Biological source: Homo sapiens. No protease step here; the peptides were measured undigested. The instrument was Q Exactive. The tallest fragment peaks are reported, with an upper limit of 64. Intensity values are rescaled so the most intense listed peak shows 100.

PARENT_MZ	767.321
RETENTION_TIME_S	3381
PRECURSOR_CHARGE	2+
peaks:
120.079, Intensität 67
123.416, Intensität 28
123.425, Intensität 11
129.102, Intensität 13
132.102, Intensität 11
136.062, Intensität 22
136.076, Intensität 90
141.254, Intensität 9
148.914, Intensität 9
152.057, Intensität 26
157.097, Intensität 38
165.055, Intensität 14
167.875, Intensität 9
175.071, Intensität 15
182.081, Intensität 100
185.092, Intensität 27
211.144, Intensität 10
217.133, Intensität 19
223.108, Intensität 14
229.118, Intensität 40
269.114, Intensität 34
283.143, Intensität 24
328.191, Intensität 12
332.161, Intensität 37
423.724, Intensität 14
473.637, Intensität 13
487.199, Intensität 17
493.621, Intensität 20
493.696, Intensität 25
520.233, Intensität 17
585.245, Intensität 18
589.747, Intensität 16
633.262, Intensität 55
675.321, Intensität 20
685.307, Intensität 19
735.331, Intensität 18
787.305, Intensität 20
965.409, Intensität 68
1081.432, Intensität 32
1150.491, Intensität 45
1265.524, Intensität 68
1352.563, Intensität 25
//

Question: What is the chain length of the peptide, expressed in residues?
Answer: The peptide is 13 residues long.

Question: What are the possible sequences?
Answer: SPFFSHFDGQDSY, firm, 99%

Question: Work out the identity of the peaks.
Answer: immonium F (120.079) | immonium Y (136.076) | a2 (157.097) | y1 (182.081) | b2 (185.092) | y2 (269.114) | b3 (332.161) | b11^2 (633.262) | b6-H2O (685.307) | b8 (965.409) | b10 (1150.491) | b11 (1265.524) | b12 (1352.563)

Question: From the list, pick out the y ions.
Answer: y1 and y2.

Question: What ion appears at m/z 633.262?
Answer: What appears at m/z 633.262 is b11^2, namely the first 11 residues (SPFFSHFDGQD), charge 2+.